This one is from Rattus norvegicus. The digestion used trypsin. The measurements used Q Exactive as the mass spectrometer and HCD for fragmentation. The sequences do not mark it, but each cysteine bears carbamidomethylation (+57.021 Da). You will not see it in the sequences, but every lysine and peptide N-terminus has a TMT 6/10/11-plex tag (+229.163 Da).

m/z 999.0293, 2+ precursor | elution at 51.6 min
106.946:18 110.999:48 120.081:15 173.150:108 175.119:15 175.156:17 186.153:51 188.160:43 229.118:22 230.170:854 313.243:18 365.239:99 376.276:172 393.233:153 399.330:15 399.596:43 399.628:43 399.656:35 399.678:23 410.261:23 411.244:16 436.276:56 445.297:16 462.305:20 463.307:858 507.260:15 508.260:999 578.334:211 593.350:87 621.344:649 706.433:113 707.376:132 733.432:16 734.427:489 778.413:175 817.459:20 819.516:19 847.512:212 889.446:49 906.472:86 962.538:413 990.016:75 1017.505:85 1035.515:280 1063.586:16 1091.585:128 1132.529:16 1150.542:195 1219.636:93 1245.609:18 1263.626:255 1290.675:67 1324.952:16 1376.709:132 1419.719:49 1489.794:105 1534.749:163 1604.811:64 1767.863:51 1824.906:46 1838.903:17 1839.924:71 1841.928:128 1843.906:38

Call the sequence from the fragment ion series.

With m/z 999.0293 and charge 2+, the precursor has a neutral mass of 1996.044 Da.

The y-ion series, read from the C-terminus, with a start of 19.018 (water plus a proton):
y1 376.276: +357.258 = K(+229.16)
y2 463.307: +87.031 = S
y3 578.334: +115.027 = D
y4 707.376: +129.042 = E
y5 778.413: +71.037 = A
y6 906.472: +128.059 = Q
y7 1035.515: +129.043 = E
y8 1150.542: +115.027 = D
y9 1263.626: +113.084 = L/I
y10 1376.709: +113.083 = L/I
y11 1489.794: +113.085 = L/I
y12 1604.811: +115.017 = D
From the last y ion to the whole peptide (MH+): 392.24 = Y with the terminal +229.16

b series, N-terminal end first, starting from the mass of a proton (1.007):
b1 393.233: +392.226 = Y with the terminal +229.16
b2 508.260: +115.027 = D
b3 621.344: +113.084 = L/I
b4 734.427: +113.083 = L/I
b5 847.512: +113.085 = L/I
b6 962.538: +115.026 = D
b7 1091.585: +129.047 = E
b8 1219.636: +128.051 = Q
b9 1290.675: +71.039 = A
b10 1419.719: +129.044 = E
b11 1534.749: +115.030 = D
Subtract the last b ion from the whole peptide (MH+, less water): 444.29 = a gap that fits K(+229.16) + S (order open)

Matched peptide: YDLILDEQAEDSK. Calculated mass: 1996.041 Da. Note that the steps do not separate L from I.

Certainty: almost certain
What each peak is: 229.118 int. DL; 230.170 intact tag; 365.239 a1; 376.276 y1; 393.233 b1; 445.297 y2-H2O; 463.307 y2; 508.260 b2; 578.334 y3; 593.350 a3; 621.344 b3; 706.433 a4; 707.376 y4; 734.427 b4; 778.413 y5; 819.516 a5; 847.512 b5; 889.446 y6-NH3; 906.472 y6; 962.538 b6; 990.016 precursor-H2O^2; 1017.505 y7-H2O; 1035.515 y7; 1063.586 a7; 1091.585 b7; 1132.529 y8-H2O; 1150.542 y8; 1219.636 b8; 1245.609 y9-H2O; 1263.626 y9; 1290.675 b9; 1376.709 y10; 1419.719 b10; 1489.794 y11; 1534.749 b11; 1604.811 y12